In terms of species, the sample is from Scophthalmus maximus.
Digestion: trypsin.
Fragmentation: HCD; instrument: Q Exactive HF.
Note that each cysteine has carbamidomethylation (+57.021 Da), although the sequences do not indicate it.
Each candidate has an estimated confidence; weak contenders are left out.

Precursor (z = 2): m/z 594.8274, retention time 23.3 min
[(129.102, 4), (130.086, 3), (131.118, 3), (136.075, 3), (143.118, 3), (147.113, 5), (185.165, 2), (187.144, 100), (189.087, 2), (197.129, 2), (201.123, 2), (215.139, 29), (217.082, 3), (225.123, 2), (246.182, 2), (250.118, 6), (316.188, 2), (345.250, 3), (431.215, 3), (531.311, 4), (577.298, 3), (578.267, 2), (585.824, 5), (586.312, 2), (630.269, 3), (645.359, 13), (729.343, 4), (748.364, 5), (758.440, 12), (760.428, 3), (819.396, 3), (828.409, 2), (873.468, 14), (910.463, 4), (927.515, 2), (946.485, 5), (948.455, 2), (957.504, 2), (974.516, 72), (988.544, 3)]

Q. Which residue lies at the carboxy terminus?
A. Lysine (K)

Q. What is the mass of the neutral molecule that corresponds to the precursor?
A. The neutral mass is 1187.640 Da, from (m/z − 1.00728) × 2.

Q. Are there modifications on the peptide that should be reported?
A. No, none.

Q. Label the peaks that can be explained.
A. 187.14 a2, 974.52 y9, 215.14 b2, 873.47 y8, 645.36 y6, 758.44 y7, 147.11 y1, 585.82 prec-H2O++, 531.31 y5, 129.10 y1-H2O, 217.08 int. TD, 345.25 y3, 431.22 b4, 130.09 y1-NH3, 586.31 prec-NH3++, 246.18 y2, 316.19 b3, 197.13 b2-H2O, 189.09 int. TD-CO

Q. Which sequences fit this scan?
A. TITDINGEVVK, 0.99

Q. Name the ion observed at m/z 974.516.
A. m/z: 974.516 | Ion: y9 | Description: the last 9 residues (TDINGEVVK), charge 1+

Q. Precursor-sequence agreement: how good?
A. Referenced to the computed m/z of 594.8272, the error is +0.4 ppm.

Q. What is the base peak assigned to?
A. Assignment for m/z 187.144: a2, i.e. the first 2 residues (TI), charge 1+, minus CO.

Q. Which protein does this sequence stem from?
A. C-type lectin domain-containing protein (F2P81_003589, A0A6A4TNT4), residues 464 to 474 (not unique: other genes encoding it, 2).